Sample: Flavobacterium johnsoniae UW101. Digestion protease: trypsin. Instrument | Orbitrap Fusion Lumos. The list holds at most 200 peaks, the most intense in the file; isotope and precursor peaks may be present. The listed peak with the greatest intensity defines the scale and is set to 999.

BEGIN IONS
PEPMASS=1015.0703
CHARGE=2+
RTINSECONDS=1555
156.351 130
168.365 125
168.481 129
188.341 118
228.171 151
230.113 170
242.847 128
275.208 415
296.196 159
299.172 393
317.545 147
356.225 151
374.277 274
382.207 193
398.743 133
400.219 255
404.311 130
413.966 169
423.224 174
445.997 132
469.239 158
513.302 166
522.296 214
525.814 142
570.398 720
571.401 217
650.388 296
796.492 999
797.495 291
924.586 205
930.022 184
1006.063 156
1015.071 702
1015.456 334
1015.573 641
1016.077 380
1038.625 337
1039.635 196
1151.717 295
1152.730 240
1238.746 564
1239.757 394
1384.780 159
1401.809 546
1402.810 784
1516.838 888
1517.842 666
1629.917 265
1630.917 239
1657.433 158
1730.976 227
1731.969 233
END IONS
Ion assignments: 275.208 is y2 +KK | 374.277 is y3 +V | 570.398 is y5 +PV | 796.492 is y7 +PE | 924.586 is y8 +K | 1038.625 is y9 +N | 1151.717 is y10 +L | 1238.746 is y11 +S | 1401.809 is y12 +Y | 1516.838 is y13 +D | 1629.917 is y14 +L | 1730.976 is y15 +T | 930.022 is y16(2+) +Q | 299.172 is b3 +VAQ | 400.219 is b4 +T | 513.302 is b5 +L | 1384.780 is y12-NH3 | 382.207 is b4-H2O | 1006.063 is p-H2O(2+) | 1015.071 is p(2+) | 228.171 is VK internal | 230.113 is QT internal | 296.196 is PVV internal | 423.224 is PEPV internal | 469.239 is NKPE internal | 522.296 is PEPVV internal | 650.388 is PEPVVK internal | 571.401 is y5 13C | 797.495 is y7 13C | 1015.573 is p(2+) 13C | 1016.077 is p(2+) 13C2 | 1039.635 is y9 13C | 1152.730 is y10 13C | 1239.757 is y11 13C | 1402.810 is y12 13C | 1517.842 is y13 13C | 1630.917 is y14 13C | 1731.969 is y15 13C
Shortlist:
1. VAQTLDYSLNKPEPVVKK, 0.99
PTMs: none
Molecular formula: C92H153N23O28
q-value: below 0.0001
Source protein: YD repeat protein (Fjoh_2667, A5FDH9)
Location: 620-637
Organism: Flavobacterium johnsoniae
Neutral mass: 2028.126 Da